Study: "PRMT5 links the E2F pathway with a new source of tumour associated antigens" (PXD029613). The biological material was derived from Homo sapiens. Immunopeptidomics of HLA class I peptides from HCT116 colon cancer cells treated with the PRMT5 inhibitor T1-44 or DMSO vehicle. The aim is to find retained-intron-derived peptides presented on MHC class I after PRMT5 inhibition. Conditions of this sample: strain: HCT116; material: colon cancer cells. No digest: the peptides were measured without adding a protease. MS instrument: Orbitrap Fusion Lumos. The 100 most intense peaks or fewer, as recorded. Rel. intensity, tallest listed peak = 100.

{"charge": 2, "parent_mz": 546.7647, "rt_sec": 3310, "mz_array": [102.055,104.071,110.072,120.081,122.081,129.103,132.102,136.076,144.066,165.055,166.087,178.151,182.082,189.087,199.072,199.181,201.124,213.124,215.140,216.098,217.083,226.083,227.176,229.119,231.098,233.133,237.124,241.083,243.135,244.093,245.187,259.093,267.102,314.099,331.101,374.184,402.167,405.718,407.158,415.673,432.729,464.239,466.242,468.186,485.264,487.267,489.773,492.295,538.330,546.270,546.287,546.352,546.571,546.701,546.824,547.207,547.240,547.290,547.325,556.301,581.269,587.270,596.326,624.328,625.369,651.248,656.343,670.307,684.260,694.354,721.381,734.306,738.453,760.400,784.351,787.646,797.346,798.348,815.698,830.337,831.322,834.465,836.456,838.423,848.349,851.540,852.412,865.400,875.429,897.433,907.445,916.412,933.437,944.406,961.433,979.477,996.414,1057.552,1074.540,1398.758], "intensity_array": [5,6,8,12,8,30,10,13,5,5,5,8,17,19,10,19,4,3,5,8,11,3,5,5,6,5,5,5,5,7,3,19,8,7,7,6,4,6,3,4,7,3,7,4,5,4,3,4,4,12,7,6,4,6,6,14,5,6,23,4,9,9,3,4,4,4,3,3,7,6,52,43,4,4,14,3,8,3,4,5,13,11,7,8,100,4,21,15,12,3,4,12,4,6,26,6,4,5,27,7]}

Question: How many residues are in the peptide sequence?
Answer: Peptide length = 9 residues.

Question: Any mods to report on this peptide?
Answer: Yes, it has oxidation on M6.

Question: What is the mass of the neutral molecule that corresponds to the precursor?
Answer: Neutral mass: 1091.515 Da; formula: (m/z − 1.00728) × 2.

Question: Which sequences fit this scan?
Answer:
- KLDDDM(+15.99)NLL [0.98]

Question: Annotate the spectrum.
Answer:
132.102 → y1
227.176 → y2-H2O
245.187 → y2
415.673 → b7-H2O^2
587.270 → b5
670.307 → b6-CH4SO
734.306 → b6
784.351 → b7-CH4SO
830.337 → b7-H2O
831.322 → b7-NH3
848.349 → b7
897.433 → b8-CH4SO
933.437 → a8
944.406 → b8-NH3
961.433 → b8